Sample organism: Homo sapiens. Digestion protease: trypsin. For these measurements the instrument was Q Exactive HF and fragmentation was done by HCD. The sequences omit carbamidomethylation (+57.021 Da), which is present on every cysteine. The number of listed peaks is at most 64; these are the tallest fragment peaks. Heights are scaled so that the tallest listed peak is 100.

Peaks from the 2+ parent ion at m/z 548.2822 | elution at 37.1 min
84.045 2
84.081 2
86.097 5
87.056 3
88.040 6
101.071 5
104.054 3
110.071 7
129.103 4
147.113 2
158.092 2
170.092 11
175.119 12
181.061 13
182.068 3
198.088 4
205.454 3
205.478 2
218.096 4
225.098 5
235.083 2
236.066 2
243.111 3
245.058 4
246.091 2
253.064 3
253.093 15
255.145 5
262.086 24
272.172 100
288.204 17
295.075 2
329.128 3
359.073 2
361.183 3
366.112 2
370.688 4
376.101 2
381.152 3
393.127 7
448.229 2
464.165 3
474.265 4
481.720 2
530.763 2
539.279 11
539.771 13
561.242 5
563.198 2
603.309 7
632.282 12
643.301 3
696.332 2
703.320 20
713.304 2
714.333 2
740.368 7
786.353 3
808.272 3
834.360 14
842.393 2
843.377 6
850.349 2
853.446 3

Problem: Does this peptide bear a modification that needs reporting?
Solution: No, there is none to report.

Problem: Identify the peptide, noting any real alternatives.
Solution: {"QNLHEIGER": "99%"}

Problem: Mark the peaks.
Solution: y1 = 175.12; y3 = 361.18; y4 = 474.27; y5 = 603.31; y6 = 740.37; y6^2+ = 370.69; y7 = 853.45; b2 = 243.11; y1-NH3 = 158.09; b2-H2O = 225.10; a1 = 101.07; precursor-H2O^2+ = 539.28; precursor-NH3^2+ = 539.77; E-H2O immonium = 84.05; L/I immonium = 86.10; N immonium = 87.06; H immonium = 110.07

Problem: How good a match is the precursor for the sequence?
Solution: The error is +2.7 ppm relative to the theoretical m/z of 548.2807.

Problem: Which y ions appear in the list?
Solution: y1, y3, y4, y5, y6 and y7.

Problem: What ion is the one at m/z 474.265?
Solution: m/z 474.265, ion y4, the last 4 residues (IGER), charge 1+.